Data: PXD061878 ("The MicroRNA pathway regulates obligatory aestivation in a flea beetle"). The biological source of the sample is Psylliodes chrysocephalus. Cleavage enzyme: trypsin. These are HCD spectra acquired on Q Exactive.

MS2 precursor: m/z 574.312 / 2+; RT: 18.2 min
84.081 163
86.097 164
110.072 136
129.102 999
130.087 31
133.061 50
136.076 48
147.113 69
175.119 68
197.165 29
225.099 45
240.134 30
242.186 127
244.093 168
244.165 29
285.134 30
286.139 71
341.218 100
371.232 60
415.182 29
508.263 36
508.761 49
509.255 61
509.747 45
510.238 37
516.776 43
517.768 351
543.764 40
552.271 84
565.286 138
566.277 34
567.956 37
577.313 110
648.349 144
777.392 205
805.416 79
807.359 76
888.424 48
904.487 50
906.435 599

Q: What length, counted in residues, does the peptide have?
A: 10 residues in total.

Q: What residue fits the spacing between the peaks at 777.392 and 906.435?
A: The gap amounts to 129.043; the matching residue is glutamate (E) at residue mass 129.043.

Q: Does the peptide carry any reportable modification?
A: None to report.

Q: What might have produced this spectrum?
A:
1. IKEEAGTLMR [confident]

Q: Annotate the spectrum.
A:
906.435 → y8
517.768 → y9^2
777.392 → y7
86.097 → immonium L/I
84.081 → immonium K-NH3
648.349 → y6
242.186 → b2
577.313 → y5
175.119 → y1
509.255 → y9-NH3^2
371.232 → b3
508.761 → y9-H2O^2
888.424 → y8-H2O

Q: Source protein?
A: Laminin subunit gamma-1 (PSYICH_LOCUS1094, A0A9P0G280), residues 1445 to 1454.

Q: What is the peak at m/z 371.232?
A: m/z 371.232, ion b3, the first 3 residues (IKE), charge 1+.

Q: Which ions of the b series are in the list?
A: b2 and b3.

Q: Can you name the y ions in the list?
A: y1, y5, y6, y7, y8 and y9.